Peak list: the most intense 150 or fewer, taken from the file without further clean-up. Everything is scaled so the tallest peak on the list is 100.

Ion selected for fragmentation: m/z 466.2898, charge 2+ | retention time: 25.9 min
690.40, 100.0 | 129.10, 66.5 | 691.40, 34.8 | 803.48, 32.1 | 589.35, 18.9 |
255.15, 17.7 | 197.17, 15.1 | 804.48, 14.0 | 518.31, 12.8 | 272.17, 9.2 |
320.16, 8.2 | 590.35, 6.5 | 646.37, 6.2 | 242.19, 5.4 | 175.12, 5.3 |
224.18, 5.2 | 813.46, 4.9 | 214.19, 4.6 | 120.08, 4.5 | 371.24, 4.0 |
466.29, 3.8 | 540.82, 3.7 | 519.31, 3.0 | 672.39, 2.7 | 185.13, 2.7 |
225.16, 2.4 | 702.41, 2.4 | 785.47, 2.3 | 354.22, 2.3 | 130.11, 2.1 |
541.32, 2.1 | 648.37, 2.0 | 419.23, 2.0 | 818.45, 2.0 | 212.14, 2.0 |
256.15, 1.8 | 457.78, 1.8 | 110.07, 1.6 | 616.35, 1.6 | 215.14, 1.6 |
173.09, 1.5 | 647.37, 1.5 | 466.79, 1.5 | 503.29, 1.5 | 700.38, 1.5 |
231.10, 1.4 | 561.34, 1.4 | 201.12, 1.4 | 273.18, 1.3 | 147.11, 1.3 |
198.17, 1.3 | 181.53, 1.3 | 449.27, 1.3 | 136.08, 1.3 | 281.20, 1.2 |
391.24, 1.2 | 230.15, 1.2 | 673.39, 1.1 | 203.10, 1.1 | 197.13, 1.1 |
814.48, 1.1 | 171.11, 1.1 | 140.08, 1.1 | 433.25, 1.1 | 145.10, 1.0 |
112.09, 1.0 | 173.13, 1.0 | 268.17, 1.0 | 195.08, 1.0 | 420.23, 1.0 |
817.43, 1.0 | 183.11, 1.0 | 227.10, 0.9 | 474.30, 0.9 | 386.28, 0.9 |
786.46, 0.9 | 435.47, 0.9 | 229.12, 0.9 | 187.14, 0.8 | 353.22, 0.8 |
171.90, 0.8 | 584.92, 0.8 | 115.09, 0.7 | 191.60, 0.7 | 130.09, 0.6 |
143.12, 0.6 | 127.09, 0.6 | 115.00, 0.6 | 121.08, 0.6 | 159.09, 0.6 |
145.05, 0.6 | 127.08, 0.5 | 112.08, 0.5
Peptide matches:
- KITAFVPR [0.99]
Theoretical neutral mass: 930.5651 Da; Share of listed intensity explained: 68%; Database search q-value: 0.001; Species: Drosophila melanogaster
Peaks accounted for:
- 175.12: y1 +R
- 272.17: y2 +P
- 371.24: y3 +V
- 518.31: y4 +F
- 589.35: y5 +A
- 690.40: y6 +T
- 803.48: y7 +I
- 242.19: b2 +KI
- 561.34: b5 +TAF
- 255.15: y2-NH3
- 354.22: y3-NH3
- 672.39: y6-H2O
- 785.47: y7-H2O
- 786.46: y7-NH3
- 224.18: b2-H2O
- 225.16: b2-NH3
- 214.19: a2
- 457.78: p-NH3++
- 466.29: p++
- 145.10: internal-TA-CO
- 173.09: internal-TA
- 187.14: internal-IT-CO
- 197.13: internal-VP
- 215.14: internal-IT
- 320.16: internal-TAF
- 419.23: internal-TAFV
- 433.25: internal-ITAF
- 112.09: R-NH3 immonium
- 120.08: F immonium
- 121.08: F immonium isotope
- 256.15: y2-NH3 isotope
- 273.18: y2 isotope
- 420.23: internal-TAFV isotope
- 466.79: p++ isotope
- 519.31: y4 isotope
- 590.35: y5 isotope
- 673.39: y6-H2O isotope
- 691.40: y6 isotope
- 804.48: y7 isotope

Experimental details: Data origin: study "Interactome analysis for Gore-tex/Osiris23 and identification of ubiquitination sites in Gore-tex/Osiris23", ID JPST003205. Sample organism: Drosophila melanogaster. Sample details: strain: Schneider 2 (S2) cells; material: cultured cells; medium: Sf-900II serum-free medium. Digest: trypsin.